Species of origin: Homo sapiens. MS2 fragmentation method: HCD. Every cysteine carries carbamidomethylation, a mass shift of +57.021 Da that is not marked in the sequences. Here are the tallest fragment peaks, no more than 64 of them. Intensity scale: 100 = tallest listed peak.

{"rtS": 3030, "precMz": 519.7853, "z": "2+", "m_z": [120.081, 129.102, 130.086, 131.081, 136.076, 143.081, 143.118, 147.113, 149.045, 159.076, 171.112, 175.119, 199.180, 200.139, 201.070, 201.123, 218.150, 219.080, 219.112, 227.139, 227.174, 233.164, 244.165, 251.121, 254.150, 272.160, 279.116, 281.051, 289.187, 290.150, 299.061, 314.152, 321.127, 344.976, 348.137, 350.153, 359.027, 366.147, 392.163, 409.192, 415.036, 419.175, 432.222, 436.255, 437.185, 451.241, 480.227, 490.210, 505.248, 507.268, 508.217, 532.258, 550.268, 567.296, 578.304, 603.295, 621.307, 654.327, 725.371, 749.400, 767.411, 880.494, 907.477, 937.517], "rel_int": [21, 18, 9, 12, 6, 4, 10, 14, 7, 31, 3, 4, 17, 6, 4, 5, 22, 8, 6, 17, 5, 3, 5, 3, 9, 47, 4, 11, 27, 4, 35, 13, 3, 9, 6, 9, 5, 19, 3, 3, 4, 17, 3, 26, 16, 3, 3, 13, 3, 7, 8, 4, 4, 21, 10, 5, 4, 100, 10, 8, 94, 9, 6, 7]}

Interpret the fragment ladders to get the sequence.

The precursor, m/z 519.7853 with charge state 2+, has neutral mass 1037.556 Da.

y ions read from the C-terminal end; the starting point is water plus a proton (19.018):
y1 147.113: +128.095 = K
y2 218.150: +71.037 = A
y3 289.187: +71.037 = A
y4 436.255: +147.068 = F
y5 567.296: +131.041 = M
y6 654.327: +87.031 = S
y7 767.411: +113.084 = L/I
y8 880.494: +113.083 = L/I
y9 937.517: +57.023 = G
Delta mass, final y ion to intact peptide (MH+): 101.05 = T

b-ion ladder, read starting at the N-terminus, from a single proton (1.007):
b2 159.076: +158.069 = a gap, perhaps A + S, or G + T
b3 272.160: +113.084 = L/I

Matched peptide: TGILSMFAAK. Calculated mass: 1037.558 Da. Caveat: nothing in these steps tells L from I.

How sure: 0.99
Fragment assignments:
654.327: y6
767.411: y7
272.160: b3
159.076: b2
289.187: y3
436.255: y4
218.150: y2
120.081: imm F
567.296: y5
366.147: SMF internal
129.102: y1-18
199.180: IL-28 internal
437.185: SMFA internal
147.113: y1
131.081: a2
143.118: GI-28 internal
350.153: MFA internal
130.086: y1-17
254.150: b3-18
880.494: y8
219.080: SM internal
749.400: y7-18
937.517: y9
219.112: FA internal
200.139: y2-18
348.137: SMF-18 internal
244.165: a3
201.123: y2-17
227.174: IL internal
550.268: y5-17
290.150: FAA internal
201.070: SM-18 internal
279.116: MF internal
143.081: AA internal
171.112: GI internal
251.121: MF-28 internal